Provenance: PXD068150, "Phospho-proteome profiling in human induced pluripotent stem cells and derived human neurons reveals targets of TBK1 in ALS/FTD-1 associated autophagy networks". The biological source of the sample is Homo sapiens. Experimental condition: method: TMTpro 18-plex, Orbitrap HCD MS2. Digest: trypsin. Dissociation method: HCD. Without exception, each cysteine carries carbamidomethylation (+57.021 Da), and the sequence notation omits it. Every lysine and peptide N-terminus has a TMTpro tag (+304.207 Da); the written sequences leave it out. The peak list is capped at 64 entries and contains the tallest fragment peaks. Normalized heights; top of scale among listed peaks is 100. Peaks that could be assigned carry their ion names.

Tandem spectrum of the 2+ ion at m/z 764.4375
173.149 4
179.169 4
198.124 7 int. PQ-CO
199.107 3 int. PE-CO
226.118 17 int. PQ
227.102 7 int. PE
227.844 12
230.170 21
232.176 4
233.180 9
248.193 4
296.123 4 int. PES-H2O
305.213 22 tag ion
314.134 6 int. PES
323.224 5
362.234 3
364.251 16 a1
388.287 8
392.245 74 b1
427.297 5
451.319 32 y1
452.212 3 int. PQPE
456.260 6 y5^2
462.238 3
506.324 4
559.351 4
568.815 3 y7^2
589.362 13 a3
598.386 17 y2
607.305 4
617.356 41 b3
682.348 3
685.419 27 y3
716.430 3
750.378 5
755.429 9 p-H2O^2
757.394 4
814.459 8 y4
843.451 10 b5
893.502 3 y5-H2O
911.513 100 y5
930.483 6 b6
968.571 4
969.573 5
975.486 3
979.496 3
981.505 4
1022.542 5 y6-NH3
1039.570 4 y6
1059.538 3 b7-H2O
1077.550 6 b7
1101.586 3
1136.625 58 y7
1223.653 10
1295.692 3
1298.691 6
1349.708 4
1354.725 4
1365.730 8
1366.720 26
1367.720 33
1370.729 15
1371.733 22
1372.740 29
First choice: SPQPESFK (99%)
Modifications: only the fixed ones
Formula: C57[13C]14H112N12[15N]4O20
Explained intensity: 64%
Cleavages seen: 7 of 7
Protein: Proliferation marker protein Ki-67 (MKI67, P46013)
Protein positions: 2466-2473
Protein's organism: Homo sapiens
Measured neutral mass: 1526.860 Da